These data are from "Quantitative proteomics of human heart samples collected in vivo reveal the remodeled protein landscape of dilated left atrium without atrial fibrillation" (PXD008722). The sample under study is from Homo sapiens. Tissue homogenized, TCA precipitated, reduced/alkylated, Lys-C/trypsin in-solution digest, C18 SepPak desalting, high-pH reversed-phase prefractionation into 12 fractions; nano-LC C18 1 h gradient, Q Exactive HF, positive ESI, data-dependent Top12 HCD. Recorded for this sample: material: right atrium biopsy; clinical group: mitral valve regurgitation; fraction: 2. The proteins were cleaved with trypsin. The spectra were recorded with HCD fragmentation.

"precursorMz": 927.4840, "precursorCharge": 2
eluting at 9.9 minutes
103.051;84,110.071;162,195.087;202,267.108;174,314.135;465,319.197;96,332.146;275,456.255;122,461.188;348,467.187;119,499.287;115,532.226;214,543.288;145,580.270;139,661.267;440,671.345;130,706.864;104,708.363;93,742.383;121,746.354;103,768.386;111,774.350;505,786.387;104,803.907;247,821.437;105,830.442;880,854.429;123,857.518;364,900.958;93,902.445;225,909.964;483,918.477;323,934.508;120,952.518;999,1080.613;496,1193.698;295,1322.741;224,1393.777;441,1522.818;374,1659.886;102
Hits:
#1 GHHEAEIKPLAQSHATK	0.60
#2 GHHEAELKPLAQSHATK	0.40
These differ only by I and L, which have the same mass.
Matched peaks under the best match: 319.20 is y3, 456.26 is y4, 543.29 is y5, 671.35 is y6, 742.38 is y7, 952.52 is y9, 1080.61 is y10, 1193.70 is y11, 1322.74 is y12, 1393.78 is y13, 1522.82 is y14, 1659.89 is y15, 830.44 is y15++, 195.09 is b2, 332.15 is b3, 461.19 is b4, 532.23 is b5, 661.27 is b6, 774.35 is b7, 902.45 is b8, 768.39 is b14++, 803.91 is b15++, 854.43 is b16++, 934.51 is y9-H2O, 821.44 is y15-H2O++, 314.14 is b3-H2O, 746.35 is a7, 918.48 is precursor-H2O++, 267.11 is int. HE, 467.19 is int. HEAE, 110.07 is imm. H